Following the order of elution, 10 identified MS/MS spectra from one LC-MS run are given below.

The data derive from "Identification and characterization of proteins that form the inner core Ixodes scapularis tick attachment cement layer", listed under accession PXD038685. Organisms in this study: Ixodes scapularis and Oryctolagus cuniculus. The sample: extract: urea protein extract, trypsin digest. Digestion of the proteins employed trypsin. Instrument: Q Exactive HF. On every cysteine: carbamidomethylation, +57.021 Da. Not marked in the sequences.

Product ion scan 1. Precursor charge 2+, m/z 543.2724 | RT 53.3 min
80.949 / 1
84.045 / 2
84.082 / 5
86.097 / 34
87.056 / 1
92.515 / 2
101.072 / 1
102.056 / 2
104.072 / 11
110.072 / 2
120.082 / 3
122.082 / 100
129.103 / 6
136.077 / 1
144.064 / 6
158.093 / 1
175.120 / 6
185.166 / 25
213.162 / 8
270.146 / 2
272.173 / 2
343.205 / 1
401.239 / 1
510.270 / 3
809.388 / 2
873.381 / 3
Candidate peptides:
* IVSEM[+15.9949]AYTR (confidence 90%)
Mods: oxidation on M5 | Formula: C46H76N12O16S | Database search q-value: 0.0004 | Precursor neutral mass: 1084.530 Da | Residues the ladder does not order: I1-V2, S3-M5, A6-T8
Fragment annotation: imm. E-H2O 84.045 | imm. L/I 86.097 | imm. E 102.056 | imm. Y 136.077 | y1-NH3 158.093 | y1 175.120 | a2 185.166 | b2 213.162 | y4 510.270 | y7 873.381

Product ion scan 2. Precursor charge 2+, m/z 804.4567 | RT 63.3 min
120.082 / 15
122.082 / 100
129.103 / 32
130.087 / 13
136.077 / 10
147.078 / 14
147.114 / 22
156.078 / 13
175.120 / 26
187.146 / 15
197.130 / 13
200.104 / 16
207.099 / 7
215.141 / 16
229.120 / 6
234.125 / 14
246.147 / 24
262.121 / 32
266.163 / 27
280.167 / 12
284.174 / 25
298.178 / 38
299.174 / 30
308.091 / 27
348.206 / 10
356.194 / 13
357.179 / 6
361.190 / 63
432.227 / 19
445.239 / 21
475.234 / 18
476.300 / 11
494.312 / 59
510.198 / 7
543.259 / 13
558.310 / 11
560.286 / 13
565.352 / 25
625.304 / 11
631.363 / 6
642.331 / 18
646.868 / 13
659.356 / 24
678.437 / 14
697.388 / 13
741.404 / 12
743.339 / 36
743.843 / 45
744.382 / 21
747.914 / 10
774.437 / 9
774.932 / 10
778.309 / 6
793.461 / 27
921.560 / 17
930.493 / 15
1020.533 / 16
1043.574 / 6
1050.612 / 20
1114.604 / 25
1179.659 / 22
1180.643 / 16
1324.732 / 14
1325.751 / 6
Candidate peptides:
* ITTLEEKDIAPLHK (confidence 99%)
Mods: none | Formula: C72H122N18O23 | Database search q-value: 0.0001 | From protein: Secreted protein, putative (8033134, B7PY91) | Precursor neutral mass: 1606.899 Da | Residues the ladder does not order: P11-L12
Fragment annotation: y1-H2O 129.103 | y1-NH3 130.087 | y1 147.114 | a2 187.146 | b2-H2O 197.130 | b2 215.141 | y2-H2O 266.163 | y2 284.174 | b3-H2O 298.178 | PLH internal 348.206 | y4-H2O 476.300 | y4 494.312 | b5 558.310 | y5 565.352 | y11++ 646.868 | y6 678.437 | y12++ 697.388 | y13++ 747.914 | y7 793.461 | y8 921.560 | b8 930.493 | b9 1043.574 | y9 1050.612 | b10 1114.604 | y10 1179.659 | b12 1324.732

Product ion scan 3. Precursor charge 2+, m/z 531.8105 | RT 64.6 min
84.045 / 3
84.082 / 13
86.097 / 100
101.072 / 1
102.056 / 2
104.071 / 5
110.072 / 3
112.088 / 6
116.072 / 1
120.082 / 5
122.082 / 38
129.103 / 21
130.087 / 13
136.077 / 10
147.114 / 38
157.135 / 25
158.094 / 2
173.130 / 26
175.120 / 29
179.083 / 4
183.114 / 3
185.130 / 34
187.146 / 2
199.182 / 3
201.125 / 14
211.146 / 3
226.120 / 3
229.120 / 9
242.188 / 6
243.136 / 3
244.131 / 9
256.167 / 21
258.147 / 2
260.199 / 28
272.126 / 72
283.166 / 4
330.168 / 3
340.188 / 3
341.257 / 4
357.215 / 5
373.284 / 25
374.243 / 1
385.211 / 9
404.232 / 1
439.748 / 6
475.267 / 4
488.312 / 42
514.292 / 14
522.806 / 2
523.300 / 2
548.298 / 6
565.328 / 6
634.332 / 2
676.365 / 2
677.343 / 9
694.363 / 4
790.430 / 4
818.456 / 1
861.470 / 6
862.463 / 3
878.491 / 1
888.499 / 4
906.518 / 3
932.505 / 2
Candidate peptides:
* LAAIESFRR (confidence 99%)
Mods: none | Formula: C47H79N15O13 | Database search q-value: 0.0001 | From protein: Vitellogenin domain-containing protein (IscW_ISCW004526, B7PH02) | Precursor neutral mass: 1061.606 Da | Residues the ladder does not order: S6-R8
Fragment annotation: imm. E-H2O 84.045 | imm. L/I 86.097 | imm. E 102.056 | imm. R-NH3 112.088 | imm. F 120.082 | a2 157.135 | y1-NH3 158.094 | y1 175.120 | b2 185.130 | b3 256.167 | y4++ 283.166 | IES internal 330.168 | AAIE internal 385.211 | y6++ 404.232 | y7++ 439.748 | y8++ 475.267 | prec-H2O++ 522.806 | prec-NH3++ 523.300 | y4-NH3 548.298 | y4 565.328 | y5-NH3 677.343 | y5 694.363 | y6-NH3 790.430 | y7-NH3 861.470 | y7 878.491 | b8 888.499 | y8-NH3 932.505

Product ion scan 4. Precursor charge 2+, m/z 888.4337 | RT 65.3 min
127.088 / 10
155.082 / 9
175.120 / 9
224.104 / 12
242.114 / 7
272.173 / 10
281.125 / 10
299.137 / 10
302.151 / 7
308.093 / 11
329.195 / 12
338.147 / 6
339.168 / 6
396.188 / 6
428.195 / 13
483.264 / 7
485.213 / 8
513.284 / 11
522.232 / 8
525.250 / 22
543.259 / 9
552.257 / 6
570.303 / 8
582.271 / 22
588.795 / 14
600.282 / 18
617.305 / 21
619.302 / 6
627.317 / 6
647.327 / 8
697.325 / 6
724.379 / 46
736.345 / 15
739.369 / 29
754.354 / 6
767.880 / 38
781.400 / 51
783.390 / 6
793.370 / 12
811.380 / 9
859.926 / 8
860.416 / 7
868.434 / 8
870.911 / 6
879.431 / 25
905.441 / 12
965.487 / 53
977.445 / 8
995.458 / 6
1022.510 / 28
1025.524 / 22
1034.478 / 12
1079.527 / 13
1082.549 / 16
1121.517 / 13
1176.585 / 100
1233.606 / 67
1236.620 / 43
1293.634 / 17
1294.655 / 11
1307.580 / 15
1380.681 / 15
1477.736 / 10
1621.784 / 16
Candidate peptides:
* ALGNLGESEGSEETLNR (confidence 90%)
Mods: none | Formula: C71H118N22O31 | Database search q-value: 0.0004 | From protein: Putative lipoprotein amino terminal region (A0A4D5RVD6) | Precursor neutral mass: 1774.853 Da | Residues the ladder does not order: A1-L5, G6-E7, G10-N16
Fragment annotation: y1 175.120 | b4-NH3 339.168 | y10-H2O++ 552.257 | prec-H2O++ 879.431 | y8 905.441 | y9 1034.478 | y10 1121.517 | y12 1307.580

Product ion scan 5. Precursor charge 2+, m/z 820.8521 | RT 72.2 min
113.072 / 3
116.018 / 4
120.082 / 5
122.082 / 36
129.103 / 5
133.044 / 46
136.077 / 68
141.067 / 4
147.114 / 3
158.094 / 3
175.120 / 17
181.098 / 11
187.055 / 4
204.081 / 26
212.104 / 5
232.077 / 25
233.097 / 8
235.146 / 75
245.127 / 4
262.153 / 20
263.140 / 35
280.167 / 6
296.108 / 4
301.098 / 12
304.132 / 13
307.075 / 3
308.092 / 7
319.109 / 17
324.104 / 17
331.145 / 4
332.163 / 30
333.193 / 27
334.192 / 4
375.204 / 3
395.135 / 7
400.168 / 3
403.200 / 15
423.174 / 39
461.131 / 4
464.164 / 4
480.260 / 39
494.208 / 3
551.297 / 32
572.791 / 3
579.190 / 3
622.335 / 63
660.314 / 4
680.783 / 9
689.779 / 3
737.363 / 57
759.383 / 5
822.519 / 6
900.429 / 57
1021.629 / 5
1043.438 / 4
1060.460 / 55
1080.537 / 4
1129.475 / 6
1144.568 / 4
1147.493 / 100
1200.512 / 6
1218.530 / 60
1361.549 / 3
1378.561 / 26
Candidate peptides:
* VYCASCYDAAFASR (confidence 99%)
Mods: only the fixed ones | Formula: C70H101N19O23S2 | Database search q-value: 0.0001 | Precursor neutral mass: 1639.690 Da | Residues the ladder does not order: V1-Y2
Fragment annotation: imm. F 120.082 | imm. C(cam) 133.044 | imm. Y 136.077 | y1-NH3 158.094 | y1 175.120 | CA-CO internal 204.081 | CA internal 232.077 | a2 235.146 | y2 262.153 | b2 263.140 | YC-CO internal 296.108 | CAS-H2O internal 301.098 | CAS internal 319.109 | YC internal 324.104 | y3 333.193 | b3 423.174 | y4 480.260 | b4 494.208 | y5 551.297 | y6 622.335 | y12-H2O++ 680.783 | y12++ 689.779 | y7 737.363 | y8 900.429 | y9-NH3 1043.438 | y9 1060.460 | y10-H2O 1129.475 | y10 1147.493 | y11-H2O 1200.512 | y11 1218.530 | b12-H2O 1361.549 | y12 1378.561

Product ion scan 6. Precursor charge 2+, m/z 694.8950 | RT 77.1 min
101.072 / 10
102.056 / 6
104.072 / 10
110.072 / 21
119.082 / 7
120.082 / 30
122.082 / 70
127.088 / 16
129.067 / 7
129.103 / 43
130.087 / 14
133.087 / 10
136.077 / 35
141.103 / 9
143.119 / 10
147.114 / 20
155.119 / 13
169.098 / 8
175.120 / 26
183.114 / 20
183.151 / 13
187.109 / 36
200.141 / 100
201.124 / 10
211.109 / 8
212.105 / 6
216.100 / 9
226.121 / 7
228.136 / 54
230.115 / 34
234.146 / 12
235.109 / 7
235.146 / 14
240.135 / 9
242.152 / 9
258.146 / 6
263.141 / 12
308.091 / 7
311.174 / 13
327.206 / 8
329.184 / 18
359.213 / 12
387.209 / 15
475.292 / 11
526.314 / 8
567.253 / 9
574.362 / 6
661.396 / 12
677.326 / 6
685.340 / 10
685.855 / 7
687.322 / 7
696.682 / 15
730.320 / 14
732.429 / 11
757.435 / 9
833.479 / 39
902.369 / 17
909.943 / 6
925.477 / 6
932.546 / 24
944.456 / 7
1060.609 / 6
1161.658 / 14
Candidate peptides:
* NITQVTASVGALSK (confidence 99%)
Mods: none | Formula: C59H105N17O21 | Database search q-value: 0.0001 | Precursor neutral mass: 1387.775 Da | Residues the ladder does not order: N1-I2, G10-L12
Fragment annotation: imm. Q 101.072 | y1-H2O 129.103 | y1-NH3 130.087 | y1 147.114 | a2 200.141 | b2-NH3 211.109 | b2 228.136 | y2 234.146 | ASV-H2O internal 240.135 | GAL internal 242.152 | ASV internal 258.146 | b3-H2O 311.174 | b3 329.184 | y5 475.292 | y6 574.362 | y7 661.396 | y8 732.429 | y9 833.479 | y10 932.546 | y11 1060.609 | y12 1161.658

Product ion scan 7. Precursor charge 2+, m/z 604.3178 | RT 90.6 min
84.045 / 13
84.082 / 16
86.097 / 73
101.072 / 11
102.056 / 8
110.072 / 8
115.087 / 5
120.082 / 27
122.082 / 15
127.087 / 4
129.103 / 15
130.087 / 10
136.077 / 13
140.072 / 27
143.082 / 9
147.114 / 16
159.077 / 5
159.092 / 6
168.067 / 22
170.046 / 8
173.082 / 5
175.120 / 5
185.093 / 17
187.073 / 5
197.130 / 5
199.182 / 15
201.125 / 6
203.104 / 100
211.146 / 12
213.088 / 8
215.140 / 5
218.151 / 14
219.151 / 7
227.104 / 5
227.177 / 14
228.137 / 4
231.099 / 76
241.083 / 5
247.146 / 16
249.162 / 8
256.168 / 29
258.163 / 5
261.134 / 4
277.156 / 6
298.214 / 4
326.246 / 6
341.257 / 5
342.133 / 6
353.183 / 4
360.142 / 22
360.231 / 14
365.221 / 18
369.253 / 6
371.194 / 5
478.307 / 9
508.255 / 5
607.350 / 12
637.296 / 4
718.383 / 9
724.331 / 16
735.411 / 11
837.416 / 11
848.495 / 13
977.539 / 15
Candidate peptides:
* TEELQELFAK (confidence 99%)
Mods: none | Formula: C54H86N12O19 | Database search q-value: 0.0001 | Precursor neutral mass: 1206.621 Da | Residues the ladder does not order: T1-E2
Fragment annotation: imm. E-H2O 84.045 | imm. K-NH3 84.082 | imm. L/I 86.097 | imm. Q 101.072 | imm. E 102.056 | imm. F 120.082 | y1-H2O 129.103 | y1-NH3 130.087 | y1 147.114 | y2-NH3 201.125 | a2 203.104 | b2-H2O 213.088 | y2 218.151 | b2 231.099 | b3-H2O 342.133 | ELQ-H2O internal 353.183 | b3 360.142 | y3 365.221 | ELQ internal 371.194 | y4 478.307 | y5 607.350 | y6-NH3 718.383 | y6 735.411 | y7 848.495 | y8 977.539

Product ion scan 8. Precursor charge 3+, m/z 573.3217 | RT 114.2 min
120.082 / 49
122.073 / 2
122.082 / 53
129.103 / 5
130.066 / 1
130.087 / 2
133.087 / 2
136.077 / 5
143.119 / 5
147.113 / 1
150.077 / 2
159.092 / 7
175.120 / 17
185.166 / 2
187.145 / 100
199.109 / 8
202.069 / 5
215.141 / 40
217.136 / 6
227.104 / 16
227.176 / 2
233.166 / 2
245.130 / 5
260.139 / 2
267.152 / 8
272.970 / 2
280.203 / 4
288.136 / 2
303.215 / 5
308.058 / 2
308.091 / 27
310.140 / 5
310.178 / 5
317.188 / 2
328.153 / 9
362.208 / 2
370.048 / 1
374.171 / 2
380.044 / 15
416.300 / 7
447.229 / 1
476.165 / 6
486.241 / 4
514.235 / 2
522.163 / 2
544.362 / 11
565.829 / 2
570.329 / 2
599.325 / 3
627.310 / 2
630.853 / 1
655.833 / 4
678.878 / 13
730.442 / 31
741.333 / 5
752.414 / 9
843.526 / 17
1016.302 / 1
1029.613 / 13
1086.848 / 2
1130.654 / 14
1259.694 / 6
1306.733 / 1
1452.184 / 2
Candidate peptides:
* TLFPETWLWQIKR (confidence 99%)
Mods: none | Formula: C84H124N20O19 | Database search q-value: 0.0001 | From protein: Putative alpha-macroglobulin (A0A4D5RM39) | Precursor neutral mass: 1716.943 Da | Residues the ladder does not order: T1-L2
Fragment annotation: imm. F 120.082 | imm. W 159.092 | y1 175.120 | a2 187.145 | PE-CO internal 199.109 | b2 215.141 | FP-CO internal 217.136 | PE internal 227.104 | FP internal 245.130 | TW-CO internal 260.139 | TW internal 288.136 | y2 303.215 | PET-H2O internal 310.140 | PET internal 328.153 | b3 362.208 | FPE internal 374.171 | y3 416.300 | PETW internal 514.235 | y4 544.362 | y8++ 565.829 | y10++ 678.878 | y5 730.442 | y11++ 752.414 | y6 843.526 | y7 1029.613 | y8 1130.654 | y9 1259.694

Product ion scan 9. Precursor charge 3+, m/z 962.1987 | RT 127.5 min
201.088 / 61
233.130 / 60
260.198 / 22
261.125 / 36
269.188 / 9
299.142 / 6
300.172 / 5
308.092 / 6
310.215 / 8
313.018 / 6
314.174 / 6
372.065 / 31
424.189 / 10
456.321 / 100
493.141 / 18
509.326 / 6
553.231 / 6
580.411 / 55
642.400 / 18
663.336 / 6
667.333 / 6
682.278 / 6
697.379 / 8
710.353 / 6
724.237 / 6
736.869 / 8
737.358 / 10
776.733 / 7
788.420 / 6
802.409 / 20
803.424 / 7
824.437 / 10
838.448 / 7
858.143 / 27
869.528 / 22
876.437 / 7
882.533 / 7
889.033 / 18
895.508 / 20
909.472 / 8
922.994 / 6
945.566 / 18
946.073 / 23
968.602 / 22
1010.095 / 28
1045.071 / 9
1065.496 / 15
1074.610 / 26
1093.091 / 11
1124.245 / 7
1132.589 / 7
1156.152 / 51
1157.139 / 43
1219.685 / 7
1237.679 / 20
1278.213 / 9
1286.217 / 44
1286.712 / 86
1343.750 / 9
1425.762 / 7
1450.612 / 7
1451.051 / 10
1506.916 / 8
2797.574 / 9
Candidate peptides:
* AELPYYEEINRPGISALVNLWPVLK (confidence 99%)
Mods: none | Formula: C136H210N32O37 | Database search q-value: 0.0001 | From protein: Glutathione S-transferase, putative (IscW_ISCW005804, B7PR99) | Precursor neutral mass: 2883.574 Da | Residues the ladder does not order: A1-E2, N10-R11, P12-L17, N19-L20, P22-V23, L24-K25
Fragment annotation: b2 201.088 | PY-CO internal 233.130 | y2 260.198 | PY internal 261.125 | LW internal 300.172 | PVL internal 310.215 | b3 314.174 | PYY internal 424.189 | y4 456.321 | PYYE internal 553.231 | y5 642.400 | PYYEE internal 682.278 | b6 737.358 | y7 869.528 | y16++ 889.033 | y23+++ 895.508 | y17++ 945.566 | y17++ M+1 946.073 | y8 968.602 | y18++ 1010.095 | y19++ 1074.610 | y20++ 1156.152 | y21++ 1237.679 | y22++ 1286.217 | y22++ M+1 1286.712 | y14 1506.916

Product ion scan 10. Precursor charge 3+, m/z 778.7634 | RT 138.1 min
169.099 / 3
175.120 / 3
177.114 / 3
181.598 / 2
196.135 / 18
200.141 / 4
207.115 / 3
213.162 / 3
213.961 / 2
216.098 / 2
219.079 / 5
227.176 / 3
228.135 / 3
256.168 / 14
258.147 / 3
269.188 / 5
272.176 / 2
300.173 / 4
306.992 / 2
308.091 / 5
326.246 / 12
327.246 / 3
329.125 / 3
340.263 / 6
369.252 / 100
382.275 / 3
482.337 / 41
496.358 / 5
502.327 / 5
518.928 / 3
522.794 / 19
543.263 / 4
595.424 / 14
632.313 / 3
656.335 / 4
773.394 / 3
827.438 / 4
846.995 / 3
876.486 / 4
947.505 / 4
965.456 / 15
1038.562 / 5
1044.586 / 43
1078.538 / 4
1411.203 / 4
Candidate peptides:
* WIFGQFGELVLPACTLLLEK (confidence 90%)
Mods: only the fixed ones | Formula: C112H172N24O28S | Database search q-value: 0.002 | From protein: Putative transglutaminase/protease-like logues (A0A4D5RLB9) | Precursor neutral mass: 2333.268 Da | Residues the ladder does not order: W1-I2, F3-Q5, F6-E8, V10-L11, C14-L16, L17-K20
Fragment annotation: y2-H2O 258.147 | a2 272.176 | b2 300.173 | LVL internal 326.246 | LLL internal 340.263 | y4 502.327 | y9++ 522.794 | PACTL internal 543.263 | b5 632.313 | y7 876.486 | y8 947.505 | b8 965.456 | y9 1044.586 | b9 1078.538